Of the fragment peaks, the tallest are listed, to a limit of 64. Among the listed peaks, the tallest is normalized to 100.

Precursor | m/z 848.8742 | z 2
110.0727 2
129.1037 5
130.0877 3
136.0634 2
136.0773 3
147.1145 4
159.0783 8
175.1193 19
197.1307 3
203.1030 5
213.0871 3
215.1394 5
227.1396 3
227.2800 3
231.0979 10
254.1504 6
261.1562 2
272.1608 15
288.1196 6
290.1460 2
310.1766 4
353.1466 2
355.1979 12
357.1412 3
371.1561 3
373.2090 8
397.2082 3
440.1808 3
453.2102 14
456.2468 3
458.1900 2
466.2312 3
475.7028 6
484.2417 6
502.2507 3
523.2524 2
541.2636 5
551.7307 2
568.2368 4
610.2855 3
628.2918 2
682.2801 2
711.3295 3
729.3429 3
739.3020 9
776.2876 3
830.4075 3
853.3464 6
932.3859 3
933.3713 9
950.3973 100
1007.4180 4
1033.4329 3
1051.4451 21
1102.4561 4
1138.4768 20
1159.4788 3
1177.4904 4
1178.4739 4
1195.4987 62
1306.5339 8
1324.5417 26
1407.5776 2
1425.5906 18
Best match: TGLTEGSTPNGNDYDR 0.99
Error: +0.1 ppm; Backbone bonds with an ion: 14 of 15; Precursor neutral mass: 1695.734 Da; Residues whose order the peaks leave open: T1-G2
Ions assigned: 950.40 [y_8]; 1195.50 [y_11]; 1324.54 [y_12]; 1051.45 [y_9]; 1138.48 [y_10]; 175.12 [y_1]; 1425.59 [y_13]; 272.16 [b_3]; 453.21 [y_3]; 355.20 [b_4-H2O]; 231.10 [int. TE]; 933.37 [y_8-NH3]; 739.30 [y_6]; 373.21 [b_4]; 159.08 [b_2]; 1306.53 [y_12-H2O]; 853.35 [y_7]; 254.15 [b_3-H2O]; 288.12 [int. TEG]; 484.24 [b_5-H2O]; 475.70 [y_8++]; 215.14 [int. LT]; 203.10 [int. TE-CO]; 541.26 [b_6-H2O]; 568.24 [y_4]; 1177.49 [y_11-H2O]; 1178.47 [y_11-NH3]; 502.25 [b_5]; 136.08 [immonium Y]; 932.39 [y_8-H2O]; 213.09 [int. TE-H2O]; 729.34 [b_8-H2O]; 197.13 [int. LT-H2O]; 1033.43 [y_9-H2O]; 682.28 [y_5]; 628.29 [b_7-H2O]; 290.15 [y_2]

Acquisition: The digest was prepared with trypsin. These are HCD spectra.